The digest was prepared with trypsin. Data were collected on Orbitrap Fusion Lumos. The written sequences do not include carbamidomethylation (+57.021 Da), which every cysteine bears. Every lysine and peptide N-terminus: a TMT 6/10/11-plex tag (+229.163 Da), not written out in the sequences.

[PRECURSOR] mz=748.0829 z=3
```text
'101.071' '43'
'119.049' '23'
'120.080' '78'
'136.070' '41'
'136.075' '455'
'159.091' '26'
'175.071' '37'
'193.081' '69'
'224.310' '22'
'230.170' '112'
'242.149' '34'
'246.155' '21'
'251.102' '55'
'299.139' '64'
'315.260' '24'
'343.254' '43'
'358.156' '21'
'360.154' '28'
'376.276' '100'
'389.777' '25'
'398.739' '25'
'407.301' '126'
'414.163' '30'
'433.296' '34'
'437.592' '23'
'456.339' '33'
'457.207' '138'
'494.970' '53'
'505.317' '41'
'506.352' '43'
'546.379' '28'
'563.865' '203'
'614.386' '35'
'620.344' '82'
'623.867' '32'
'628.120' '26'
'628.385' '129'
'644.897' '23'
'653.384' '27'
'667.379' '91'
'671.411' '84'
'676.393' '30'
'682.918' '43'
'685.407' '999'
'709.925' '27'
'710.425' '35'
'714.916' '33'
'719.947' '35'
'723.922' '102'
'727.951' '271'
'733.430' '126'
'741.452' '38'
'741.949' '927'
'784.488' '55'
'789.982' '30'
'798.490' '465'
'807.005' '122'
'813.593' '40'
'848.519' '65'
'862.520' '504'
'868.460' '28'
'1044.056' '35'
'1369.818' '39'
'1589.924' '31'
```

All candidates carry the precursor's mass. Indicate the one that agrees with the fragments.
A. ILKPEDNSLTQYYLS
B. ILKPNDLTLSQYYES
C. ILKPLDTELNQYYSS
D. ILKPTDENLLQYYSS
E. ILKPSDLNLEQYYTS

D fits best. Matched b and y ions stand at 4 for A, 4 for B, 7 for C, 13 for D and 4 for E.

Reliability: 99%
Fragment matches: b8++ at 685.407 | b9++ at 741.949 | b11++ at 862.520 | b10++ at 798.490 | imm Y at 136.075 | b6++ at 563.865 | b7++ at 628.385 | b9-NH3++ at 733.430 | b3++ at 407.301 | tag ion at 230.170 | y2 at 193.081 | internal YS at 251.102 | b1 at 343.254 | imm Q at 101.071 | b5++ at 506.352 | b3 at 813.593 | b8 at 1369.818 | y2-H2O at 175.071 | internal LQ at 242.149 | b2 at 456.339 | internal YYS at 414.163 | b10-NH3++ at 789.982 | a1 at 315.260